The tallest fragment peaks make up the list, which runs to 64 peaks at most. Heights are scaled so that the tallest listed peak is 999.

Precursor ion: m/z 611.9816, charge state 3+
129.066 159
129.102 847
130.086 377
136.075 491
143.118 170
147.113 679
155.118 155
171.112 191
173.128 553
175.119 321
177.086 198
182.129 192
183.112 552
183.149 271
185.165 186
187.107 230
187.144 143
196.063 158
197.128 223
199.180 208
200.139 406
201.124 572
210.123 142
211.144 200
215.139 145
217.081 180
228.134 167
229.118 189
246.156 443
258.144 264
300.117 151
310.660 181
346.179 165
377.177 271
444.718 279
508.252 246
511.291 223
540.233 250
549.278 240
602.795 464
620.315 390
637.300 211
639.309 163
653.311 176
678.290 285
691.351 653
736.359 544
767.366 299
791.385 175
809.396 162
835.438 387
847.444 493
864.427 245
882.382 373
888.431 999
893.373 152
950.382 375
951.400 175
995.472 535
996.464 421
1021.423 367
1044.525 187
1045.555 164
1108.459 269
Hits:
1. HVSPAGAAVGVPLSEDEAK	0.99
Chemical formula: C79H128N22O28
Theoretical neutral mass: 1832.9268 Da
Mass error: -2.1 ppm
Share of listed intensity explained: 36%
Bonds covered: 9 of 18
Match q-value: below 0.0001
Protein match: Bifunctional purine biosynthesis protein ATIC (atic, B3DKL0)
Residues: 266-284
Species: Danio rerio
Neutral mass: 1832.923 Da
What each peak is:
129.066 159 ?
129.102 847 y1-H2O
130.086 377 y1-NH3
136.075 491 ?
143.118 170 ?
147.113 679 y1
155.118 155 ?
171.112 191 ?
173.128 553 ?
175.119 321 ?
177.086 198 ?
182.129 192 ?
183.112 552 ?
183.149 271 ?
185.165 186 ?
187.107 230 ?
187.144 143 ?
196.063 158 ?
197.128 223 ?
199.180 208 ?
200.139 406 y2-H2O
201.124 572 y2-NH3
210.123 142 ?
211.144 200 ?
215.139 145 ?
217.081 180 ?
228.134 167 int(AVG)
229.118 189 ?
246.156 443 ?
258.144 264 ?
300.117 151 ?
310.660 181 b7²⁺
346.179 165 b8²⁺
377.177 271 ?
444.718 279 y8²⁺
508.252 246 ?
511.291 223 ?
540.233 250 ?
549.278 240 b6
602.795 464 ?
620.315 390 b7
637.300 211 ?
639.309 163 ?
653.311 176 ?
678.290 285 y6
691.351 653 b8
736.359 544 ?
767.366 299 ?
791.385 175 y7
809.396 162 ?
835.438 387 ?
847.444 493 b10
864.427 245 ?
882.382 373 ?
888.431 999 y8
893.373 152 ?
950.382 375 ?
951.400 175 ?
995.472 535 ?
996.464 421 ?
1021.423 367 ?
1044.525 187 y10
1045.555 164 ?
1108.459 269 ?

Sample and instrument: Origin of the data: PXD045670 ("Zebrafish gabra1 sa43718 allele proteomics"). The sample originates from Danio rerio. Conditions of this sample: material: whole brain homogenate. Proteins were subjected to digestion with trypsin. Acquired on Q Exactive.